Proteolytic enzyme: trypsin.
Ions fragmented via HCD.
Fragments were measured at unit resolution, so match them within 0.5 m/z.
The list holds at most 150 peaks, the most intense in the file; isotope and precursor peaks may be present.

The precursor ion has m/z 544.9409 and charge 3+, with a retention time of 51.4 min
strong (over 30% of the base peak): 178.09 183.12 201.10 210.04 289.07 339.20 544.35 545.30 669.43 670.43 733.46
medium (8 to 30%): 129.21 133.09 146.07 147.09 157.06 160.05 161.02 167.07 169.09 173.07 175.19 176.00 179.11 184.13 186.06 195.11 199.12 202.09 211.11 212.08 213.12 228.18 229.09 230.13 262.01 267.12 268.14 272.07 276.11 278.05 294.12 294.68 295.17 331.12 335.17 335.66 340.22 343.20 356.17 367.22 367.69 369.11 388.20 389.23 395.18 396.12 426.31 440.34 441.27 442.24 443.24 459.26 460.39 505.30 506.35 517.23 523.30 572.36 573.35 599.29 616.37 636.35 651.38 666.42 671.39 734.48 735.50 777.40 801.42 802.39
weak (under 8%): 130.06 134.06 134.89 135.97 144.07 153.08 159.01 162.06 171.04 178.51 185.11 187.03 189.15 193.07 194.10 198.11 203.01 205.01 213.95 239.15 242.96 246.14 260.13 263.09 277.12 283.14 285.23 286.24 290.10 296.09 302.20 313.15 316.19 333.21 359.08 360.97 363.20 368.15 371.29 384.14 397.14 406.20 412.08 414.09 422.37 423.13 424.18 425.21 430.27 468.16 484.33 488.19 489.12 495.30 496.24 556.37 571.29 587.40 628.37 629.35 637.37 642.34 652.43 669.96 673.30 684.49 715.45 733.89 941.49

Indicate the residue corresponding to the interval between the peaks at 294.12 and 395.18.
Observed 101.06, residue mass 101.05, matched to threonine (T).

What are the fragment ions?
  294.12 y2
  395.18 y3
  523.30 y4
  636.35 y5
  733.46 y6
  229.09 b2
  389.23 b3
  517.23 b4
  616.37 b5
  801.42 b7
  505.30 y4-H2O
  599.29 b5-NH3
  201.10 a2
  637.37 y5+i
  802.39 b7+i

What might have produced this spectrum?
DLC(+57.02)QVQGVPLQTM(+15.99)K, 0.99

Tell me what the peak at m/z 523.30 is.
Peak m/z 523.30 -> y4: the last 4 residues (QTMK), charge 1+.

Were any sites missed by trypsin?
None.

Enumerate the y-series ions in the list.
y2, y3, y4, y5 and y6.

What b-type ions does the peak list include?
b2, b3, b4, b5 and b7.